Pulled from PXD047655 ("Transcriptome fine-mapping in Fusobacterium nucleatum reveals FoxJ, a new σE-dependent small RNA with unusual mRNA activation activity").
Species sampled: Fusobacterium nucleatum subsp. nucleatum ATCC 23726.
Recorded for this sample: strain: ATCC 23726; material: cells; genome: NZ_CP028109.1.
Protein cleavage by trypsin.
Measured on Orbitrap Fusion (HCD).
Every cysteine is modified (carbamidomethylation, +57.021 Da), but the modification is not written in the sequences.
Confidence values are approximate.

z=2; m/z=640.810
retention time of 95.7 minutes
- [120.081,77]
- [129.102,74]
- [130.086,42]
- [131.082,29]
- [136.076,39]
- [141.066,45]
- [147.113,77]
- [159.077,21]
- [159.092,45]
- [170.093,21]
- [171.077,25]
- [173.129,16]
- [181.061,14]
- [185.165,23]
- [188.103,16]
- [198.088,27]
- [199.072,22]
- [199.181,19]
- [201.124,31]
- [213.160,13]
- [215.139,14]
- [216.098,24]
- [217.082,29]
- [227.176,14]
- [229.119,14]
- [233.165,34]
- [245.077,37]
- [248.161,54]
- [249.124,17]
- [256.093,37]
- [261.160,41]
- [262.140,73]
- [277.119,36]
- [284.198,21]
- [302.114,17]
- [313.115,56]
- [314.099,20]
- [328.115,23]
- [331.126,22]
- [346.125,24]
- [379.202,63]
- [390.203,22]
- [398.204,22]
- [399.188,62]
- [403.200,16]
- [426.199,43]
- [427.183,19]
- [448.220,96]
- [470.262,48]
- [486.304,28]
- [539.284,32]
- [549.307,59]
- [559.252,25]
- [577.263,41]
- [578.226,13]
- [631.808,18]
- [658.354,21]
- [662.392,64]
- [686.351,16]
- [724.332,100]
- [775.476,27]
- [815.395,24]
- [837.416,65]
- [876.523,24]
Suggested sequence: QSDIIFEWDK [firm, 99%]
Monoisotopic mass: 1279.6085 Da
Share of listed intensity explained: 59%
Bond coverage: 8 of 9
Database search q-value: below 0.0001
From protein: Arginine--tRNA ligase (argS, Q8RG14)
Residues whose order the peaks leave open: Q1-S2
Fragment annotation: imm(F) (120.081); y1-H2O (129.102); y1-NH3 (130.086); y1 (147.113); imm(W) (159.092); a2 (188.103); b2-H2O (198.088); b2-NH3 (199.072); internal II-CO (199.181); internal DI-CO (201.124); b2 (216.098); internal II (227.176); internal DI (229.119); internal IF-CO (233.165); internal FE-CO (249.124); internal IF (261.160); y2 (262.140); internal FE (277.119); internal WD (302.114); b3-H2O (313.115); b3-NH3 (314.099); b3 (331.126); internal IFE (390.203); b4-H2O (426.199); b4-NH3 (427.183); y3 (448.220); b5-H2O (539.284); y4-H2O (559.252); y4 (577.263); internal FEWD (578.226); precursor-H2O 2+ (631.808); b6-H2O (686.351); y5 (724.332); b7-H2O (815.395); y6 (837.416)
Likely co-fragmented peptide: GTDETILGIMTK, charge 2, m/z 639.83; its peaks: b2 (159.077); y2 (248.161); y3 (379.202); y5 (549.307); y6 (662.392); y7 (775.476); y8 (876.523)